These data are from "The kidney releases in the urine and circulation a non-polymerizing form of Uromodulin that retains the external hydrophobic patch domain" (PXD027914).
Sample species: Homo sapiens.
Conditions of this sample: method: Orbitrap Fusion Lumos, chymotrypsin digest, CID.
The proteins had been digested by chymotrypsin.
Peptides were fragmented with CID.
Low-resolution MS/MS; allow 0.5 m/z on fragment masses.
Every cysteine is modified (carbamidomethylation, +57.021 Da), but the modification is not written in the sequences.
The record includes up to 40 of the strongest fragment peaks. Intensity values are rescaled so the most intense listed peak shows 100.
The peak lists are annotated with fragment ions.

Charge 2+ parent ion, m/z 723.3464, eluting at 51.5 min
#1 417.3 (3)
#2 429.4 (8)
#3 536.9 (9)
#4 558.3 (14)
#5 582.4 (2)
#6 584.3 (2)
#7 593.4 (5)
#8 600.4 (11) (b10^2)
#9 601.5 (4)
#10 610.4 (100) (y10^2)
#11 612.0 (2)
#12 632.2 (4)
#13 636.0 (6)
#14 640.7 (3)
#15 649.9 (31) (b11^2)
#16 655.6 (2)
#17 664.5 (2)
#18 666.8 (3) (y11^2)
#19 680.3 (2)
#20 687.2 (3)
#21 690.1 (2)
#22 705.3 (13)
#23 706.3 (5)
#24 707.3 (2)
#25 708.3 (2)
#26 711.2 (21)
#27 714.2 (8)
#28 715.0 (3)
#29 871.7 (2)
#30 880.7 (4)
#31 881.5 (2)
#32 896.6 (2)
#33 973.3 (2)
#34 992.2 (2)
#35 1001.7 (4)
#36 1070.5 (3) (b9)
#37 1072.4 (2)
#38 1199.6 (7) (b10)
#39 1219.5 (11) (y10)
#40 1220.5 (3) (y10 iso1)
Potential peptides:
- ILPDQDKMEEVE (confident, 99%)
Elemental formula: C61H100N14O24S
Monoisotopic mass: 1444.6756 Da
Matched intensity: 53%
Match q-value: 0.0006
Source protein: Alpha-1-antichymotrypsin (SERPINA3, P01011)
Position in protein: 277-288
Protein's organism: Homo sapiens
Specificity: one end was not made by the enzyme
Residues whose order the peaks leave open: P3-E9